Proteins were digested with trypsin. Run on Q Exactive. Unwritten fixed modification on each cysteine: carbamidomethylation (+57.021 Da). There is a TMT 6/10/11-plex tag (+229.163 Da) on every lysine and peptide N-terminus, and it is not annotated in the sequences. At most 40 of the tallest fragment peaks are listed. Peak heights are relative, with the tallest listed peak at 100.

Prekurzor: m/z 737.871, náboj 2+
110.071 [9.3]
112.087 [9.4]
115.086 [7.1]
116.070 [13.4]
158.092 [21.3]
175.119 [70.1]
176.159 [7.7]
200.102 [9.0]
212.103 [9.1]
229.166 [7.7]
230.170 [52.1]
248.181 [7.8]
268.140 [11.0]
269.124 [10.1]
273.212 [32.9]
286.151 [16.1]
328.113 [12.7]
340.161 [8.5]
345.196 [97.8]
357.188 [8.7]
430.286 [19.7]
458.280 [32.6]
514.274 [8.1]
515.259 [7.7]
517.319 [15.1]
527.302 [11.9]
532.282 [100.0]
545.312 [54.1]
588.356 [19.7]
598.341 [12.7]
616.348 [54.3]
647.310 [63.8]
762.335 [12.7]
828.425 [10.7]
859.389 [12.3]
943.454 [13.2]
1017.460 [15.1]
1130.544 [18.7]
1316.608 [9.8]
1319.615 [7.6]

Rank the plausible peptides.
* DISAPN[+0.9840]DGTAQR (99%)

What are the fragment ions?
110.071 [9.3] ?
112.087 [9.4] imm R-NH3
115.086 [7.1] ?
116.070 [13.4] ?
158.092 [21.3] y1-NH3
175.119 [70.1] y1
176.159 [7.7] ?
200.102 [9.0] int(AQ)
212.103 [9.1] ?
229.166 [7.7] ?
230.170 [52.1] intact tag
248.181 [7.8] ?
268.140 [11.0] ?
269.124 [10.1] ?
273.212 [32.9] ?
286.151 [16.1] y2-NH3
328.113 [12.7] int(PN[+0.9840]D)
340.161 [8.5] ?
345.196 [97.8] b1
357.188 [8.7] y3-NH3
430.286 [19.7] a2
458.280 [32.6] b2
514.274 [8.1] y5-H2O
515.259 [7.7] y5-NH3
517.319 [15.1] a3
527.302 [11.9] b3-H2O
532.282 [100.0] y5
545.312 [54.1] b3
588.356 [19.7] a4
598.341 [12.7] b4-H2O
616.348 [54.3] b4
647.310 [63.8] y6
762.335 [12.7] y7
828.425 [10.7] b6
859.389 [12.3] y8
943.454 [13.2] b7
1017.460 [15.1] y10
1130.544 [18.7] y11
1316.608 [9.8] ?
1319.615 [7.6] ?

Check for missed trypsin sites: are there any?
Count: 0.

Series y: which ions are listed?
y1, y5, y6, y7, y8, y10 and y11.

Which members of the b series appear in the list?
b1, b2, b3, b4, b6 and b7.

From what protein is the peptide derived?
Tyrosyl-DNA phosphodiesterase 1 (TDP1, Q9NUW8), residues 115 to 126.